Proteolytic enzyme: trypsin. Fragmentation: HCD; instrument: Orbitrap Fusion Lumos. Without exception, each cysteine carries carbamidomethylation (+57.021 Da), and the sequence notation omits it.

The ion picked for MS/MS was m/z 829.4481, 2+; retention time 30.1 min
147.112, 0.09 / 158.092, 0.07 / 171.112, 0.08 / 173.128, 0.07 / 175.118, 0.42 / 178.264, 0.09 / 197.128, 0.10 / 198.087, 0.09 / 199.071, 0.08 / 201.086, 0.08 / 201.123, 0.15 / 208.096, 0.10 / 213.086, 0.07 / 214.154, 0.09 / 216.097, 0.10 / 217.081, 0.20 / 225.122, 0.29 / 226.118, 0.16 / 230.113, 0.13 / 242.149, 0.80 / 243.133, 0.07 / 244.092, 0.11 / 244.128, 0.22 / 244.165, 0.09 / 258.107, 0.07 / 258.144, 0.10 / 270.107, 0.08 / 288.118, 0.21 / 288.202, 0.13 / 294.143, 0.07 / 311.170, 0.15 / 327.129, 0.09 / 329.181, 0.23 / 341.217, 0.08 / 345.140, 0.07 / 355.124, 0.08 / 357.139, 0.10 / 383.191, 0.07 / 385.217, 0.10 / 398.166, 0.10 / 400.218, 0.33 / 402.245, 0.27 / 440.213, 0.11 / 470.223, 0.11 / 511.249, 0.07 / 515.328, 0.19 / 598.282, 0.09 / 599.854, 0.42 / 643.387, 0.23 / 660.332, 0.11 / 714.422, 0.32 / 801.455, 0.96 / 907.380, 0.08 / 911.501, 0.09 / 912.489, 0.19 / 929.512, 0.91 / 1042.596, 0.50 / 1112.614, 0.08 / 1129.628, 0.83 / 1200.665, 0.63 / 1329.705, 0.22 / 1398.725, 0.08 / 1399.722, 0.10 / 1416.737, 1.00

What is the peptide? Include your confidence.
LQSEASLQSAQINLR
How sure: very strong, 99%
Competing matches: -

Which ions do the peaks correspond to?
y1-NH3 (158.092) | int. SL-CO (173.128) | y1 (175.118) | int. QS-H2O (198.087) | int. SE-H2O (199.071) | int. EA (201.086) | int. SL (201.123) | a2 (214.154) | int. QS (216.097) | int. SE (217.081) | b2-NH3 (225.122) | b2 (242.149) | int. SEA-H2O (270.107) | int. SEA (288.118) | y2 (288.202) | b3-H2O (311.170) | int. QSE-H2O (327.129) | b3 (329.181) | int. INL (341.217) | int. QSE (345.140) | y3-NH3 (385.217) | int. ASLQ (400.218) | y3 (402.245) | b4-H2O (440.213) | b5-H2O (511.249) | y4 (515.328) | b6-H2O (598.282) | y5 (643.387) | y6 (714.422) | y7 (801.455) | y8-H2O (911.501) | y8-NH3 (912.489) | y8 (929.512) | y9 (1042.596) | y10 (1129.628) | y11 (1200.665) | y12 (1329.705) | y13-H2O (1398.725) | y13-NH3 (1399.722) | y13 (1416.737)

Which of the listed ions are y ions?
y1, y2, y3, y4, y5, y6, y7, y8, y9, y10, y11, y12 and y13.

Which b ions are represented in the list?
b2 and b3.